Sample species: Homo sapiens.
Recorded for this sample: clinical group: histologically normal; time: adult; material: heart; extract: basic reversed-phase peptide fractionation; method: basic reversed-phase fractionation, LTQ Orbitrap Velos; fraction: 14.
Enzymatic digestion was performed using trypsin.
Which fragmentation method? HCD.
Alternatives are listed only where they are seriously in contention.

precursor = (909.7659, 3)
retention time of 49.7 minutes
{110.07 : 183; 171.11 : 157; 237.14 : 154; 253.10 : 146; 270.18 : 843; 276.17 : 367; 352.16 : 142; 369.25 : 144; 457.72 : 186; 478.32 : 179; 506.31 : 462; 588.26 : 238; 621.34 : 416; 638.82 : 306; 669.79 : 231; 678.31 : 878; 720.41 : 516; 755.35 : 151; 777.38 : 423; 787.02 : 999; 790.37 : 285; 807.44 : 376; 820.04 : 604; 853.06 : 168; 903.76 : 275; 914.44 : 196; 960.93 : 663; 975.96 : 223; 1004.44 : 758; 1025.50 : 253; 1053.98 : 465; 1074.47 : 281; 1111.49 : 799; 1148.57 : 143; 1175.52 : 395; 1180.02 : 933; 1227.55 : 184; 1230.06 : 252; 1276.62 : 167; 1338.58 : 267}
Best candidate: GLVVHDVSPEDAGLYTC(cam)HVGSEETR
Reliability: 0.99
Modifications: carbamidomethylation on C17 | Molecular formula: C115H179N33O42S | Monoisotopic mass: 2726.2606 Da | Mass error: +5.6 ppm | Source protein: Obscurin (OBSCN, Q5VST9) | Neutral mass: 2726.276 Da | Residues whose order the peaks leave open: G1-L2, P9-D11, A12-G13, G20-E23, T24-R25
Explained peaks: 276.17 y2 | 678.31 y6 | 777.38 y7 | 914.44 y8 | 457.72 y8 2+ | 1074.47 y9 | 1175.52 y10 | 588.26 y10 2+ | 1338.58 y11 | 669.79 y11 2+ | 790.37 y14 2+ | 960.93 y17 2+ | 1004.44 y18 2+ | 1111.49 y20 2+ | 1180.02 y21 2+ | 820.04 y22 3+ | 853.06 y23 3+ | 171.11 b2 | 270.18 b3 | 369.25 b4 | 506.31 b5 | 621.34 b6 | 720.41 b7 | 807.44 b8 | 1148.57 b11 | 1276.62 b13 | 638.82 b13 2+ | 975.96 b18 2+ | 1025.50 b19 2+ | 478.32 a5 | 903.76 parent-H2O 3+ | 237.14 VH internal | 253.10 HD internal | 352.16 VHD internal | 110.07 Imm-H